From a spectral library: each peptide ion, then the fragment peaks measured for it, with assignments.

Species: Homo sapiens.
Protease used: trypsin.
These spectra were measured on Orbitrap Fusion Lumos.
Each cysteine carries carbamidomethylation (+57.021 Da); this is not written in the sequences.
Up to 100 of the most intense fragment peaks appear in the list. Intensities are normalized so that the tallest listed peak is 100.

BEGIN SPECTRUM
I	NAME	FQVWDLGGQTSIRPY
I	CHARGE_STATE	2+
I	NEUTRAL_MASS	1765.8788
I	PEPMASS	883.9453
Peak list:
144.684 = 3%
159.092 = 6% = imm W
165.102 = 23%
178.194 = 10%
201.122 = 4% = internal-SI
214.410 = 4%
225.844 = 4%
228.823 = 4%
242.082 = 6%
259.106 = 16% = b2-NH3
276.134 = 100% = b2
279.134 = 10% = y2
302.114 = 5% = internal-WD
307.147 = 4%
311.174 = 4%
375.202 = 21% = b3
401.180 = 6% = internal-VWD
435.235 = 12% = y3
512.211 = 4%
602.595 = 4%
635.346 = 10% = y5
736.395 = 11% = y6
813.008 = 4%
921.477 = 20% = y8
978.497 = 65% = y9
1058.520 = 10%
1091.582 = 48% = y10
1206.607 = 45% = y11
1228.629 = 7%
1356.651 = 6%
1357.672 = 6%
1392.686 = 55% = y12
1491.748 = 31% = y13
END SPECTRUM
Reliability: 99%

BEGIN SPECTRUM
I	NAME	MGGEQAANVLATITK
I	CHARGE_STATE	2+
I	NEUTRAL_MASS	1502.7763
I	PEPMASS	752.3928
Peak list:
129.067 = 6%
129.078 = 8%
129.102 = 35% = y1-H2O
130.065 = 6%
130.086 = 7% = y1-NH3
136.075 = 36%
143.117 = 7%
147.112 = 22% = y1
149.827 = 8%
157.133 = 15%
159.091 = 26%
169.133 = 15%
175.119 = 21%
178.216 = 43%
180.989 = 8%
183.148 = 8%
185.128 = 16%
185.164 = 100%
187.072 = 9%
189.070 = 12% = b2
196.843 = 7%
197.128 = 14%
201.123 = 8%
213.159 = 33%
215.138 = 28%
217.134 = 19%
229.118 = 11%
230.152 = 9% = y2-H2O
238.258 = 7%
244.090 = 9%
245.128 = 10%
246.090 = 19% = b3
248.160 = 12% = y2
249.160 = 13%
250.995 = 8%
262.151 = 24%
263.594 = 8%
317.214 = 8%
361.242 = 11% = y3
375.134 = 17% = b4
392.158 = 12%
462.292 = 14% = y4
480.735 = 14%
493.205 = 30%
533.329 = 27% = y5
537.781 = 9%
552.314 = 9%
560.320 = 18%
606.291 = 22%
646.417 = 20% = y6
696.300 = 34%
700.399 = 13%
724.450 = 27%
734.386 = 11%
735.310 = 13%
761.356 = 18%
761.866 = 34%
785.461 = 15%
789.387 = 21%
859.527 = 27% = y8
860.431 = 28%
863.404 = 17%
875.467 = 12%
876.439 = 12%
921.013 = 56%
930.556 = 42% = y9
978.523 = 9%
983.430 = 13%
1001.596 = 49% = y10
1044.482 = 23%
1045.501 = 21%
1046.523 = 14%
1061.532 = 14%
1062.509 = 15%
1073.521 = 21%
1089.815 = 11%
1129.668 = 21% = y11
1160.551 = 12%
1177.529 = 26%
1261.567 = 10%
1269.659 = 14%
1277.606 = 13%
1292.553 = 68%
1391.629 = 13%
END SPECTRUM
Reliability: 99%

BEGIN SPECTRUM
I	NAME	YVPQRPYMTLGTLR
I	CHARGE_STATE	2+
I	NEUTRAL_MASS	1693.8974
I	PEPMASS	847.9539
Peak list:
155.118 = 4%
158.091 = 7% = y1-NH3
175.118 = 55% = y1
178.219 = 13%
182.128 = 8%
183.112 = 21%
198.122 = 4%
199.107 = 6%
200.139 = 45%
201.086 = 12%
210.123 = 10%
215.138 = 4%
219.112 = 9%
226.118 = 23%
226.154 = 4%
227.102 = 13%
228.133 = 24%
235.143 = 57% = a2
254.149 = 5%
260.107 = 10%
263.138 = 13% = b2
271.122 = 6%
271.176 = 9% = y2-NH3
272.104 = 6%
288.202 = 5% = y2
289.132 = 44%
298.139 = 13%
331.142 = 7%
337.194 = 5%
340.198 = 9%
348.156 = 20%
357.190 = 9%
358.175 = 23%
365.193 = 29%
375.202 = 12%
382.219 = 20% = internal-PQR
418.175 = 8%
426.234 = 5%
429.214 = 17%
454.231 = 5%
463.218 = 32%
523.270 = 5%
546.280 = 6%
557.272 = 10%
558.259 = 8%
559.360 = 5% = y5
564.790 = 5%
571.305 = 7%
573.295 = 6%
575.290 = 5%
586.264 = 7%
591.312 = 18%
644.349 = 16% = b5
699.869 = 6%
700.367 = 10%
708.375 = 65% = y12-NH3++
716.890 = 51% = y12++
751.344 = 15%
756.368 = 6%
773.380 = 5% = internal-PQRPYM
791.447 = 6% = y7
811.405 = 5%
825.942 = 30%
828.431 = 5%
838.949 = 14% = p-H2O++
839.444 = 27% = p-NH3++
850.409 = 12%
874.418 = 5%
921.447 = 10%
1007.524 = 7%
1008.487 = 19%
1034.537 = 5% = y9-NH3
1035.508 = 6% = b8
1045.548 = 5%
1051.558 = 100% = y9
1121.563 = 10%
1145.593 = 5%
1190.631 = 18% = y10-NH3
1192.620 = 6%
1249.624 = 5% = b10
1250.613 = 11%
1259.656 = 4%
1303.665 = 5%
1306.668 = 6% = b11
1307.621 = 6%
1318.688 = 7% = y11-NH3
1321.640 = 9%
1372.740 = 6%
1379.715 = 5% = a12
1380.699 = 6%
1390.746 = 6%
1407.715 = 8% = b12
1408.690 = 9%
1415.743 = 46% = y12-NH3
1468.692 = 10%
1492.792 = 16% = a13
1493.798 = 16% = a13 M+1
1520.783 = 10% = b13
1521.796 = 13% = b13 M+1
1538.807 = 6%
END SPECTRUM
Reliability: 99%

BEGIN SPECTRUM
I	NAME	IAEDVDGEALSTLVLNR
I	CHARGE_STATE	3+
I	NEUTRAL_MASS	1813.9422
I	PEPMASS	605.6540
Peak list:
157.133 = 6% = a2
169.133 = 2%
175.119 = 3% = y1
178.220 = 2%
183.149 = 2%
185.128 = 7% = b2
185.165 = 2% = internal-LV-CO
187.071 = 1% = internal-GE
187.107 = 1%
187.144 = 3% = internal-TL-CO
189.087 = 1% = internal-ST
197.128 = 2% = internal-TL-H2O
200.139 = 1% = internal-LN-CO
201.087 = 1% = internal-AE
201.123 = 3% = internal-LS
211.144 = 3%
213.160 = 2% = internal-LV
215.139 = 3% = internal-TL
228.134 = 2% = internal-LN
229.154 = 100%
235.144 = 9%
245.076 = 1% = internal-ED
254.149 = 1%
258.109 = 1% = internal-GEA
263.139 = 21%
272.133 = 2% = y2-NH3
277.118 = 1%
284.161 = 2%
289.162 = 5% = y2
302.099 = 2% = internal-DGE
310.213 = 1%
314.170 = 2% = b3
316.114 = 2% = internal-AED
341.218 = 2%
342.238 = 14%
343.242 = 18%
373.136 = 3% = internal-DGEA
376.222 = 2%
377.227 = 4%
385.217 = 2% = y3-NH3
392.184 = 2%
402.246 = 14% = y3
415.184 = 3% = internal-AEDV
429.199 = 3% = b4
450.705 = 1%
484.297 = 1%
486.220 = 2%
500.273 = 2% = a5
501.315 = 29% = y4
528.267 = 2% = b5
530.208 = 1%
587.236 = 2%
614.400 = 14% = y5
643.299 = 2% = b6
700.315 = 3% = b7
715.447 = 13% = y6
716.274 = 3%
766.457 = 10%
773.483 = 2%
784.468 = 1% = y7-H2O
785.464 = 2%
787.313 = 2%
801.353 = 2%
802.478 = 29% = y7
811.348 = 1% = b8-H2O
829.358 = 9% = b8
860.511 = 3%
872.396 = 1% = a9
879.531 = 2%
882.398 = 2%
900.395 = 13% = b9
915.563 = 5% = y8
950.583 = 2%
968.589 = 1% = y9-H2O
986.595 = 3% = y9
999.430 = 1%
1007.575 = 2%
1013.485 = 4% = b10
1064.599 = 2%
1082.505 = 1% = b11-H2O
1083.521 = 1%
1165.544 = 1%
1183.558 = 1% = b12-H2O
1287.666 = 1%
END SPECTRUM
Reliability: 99%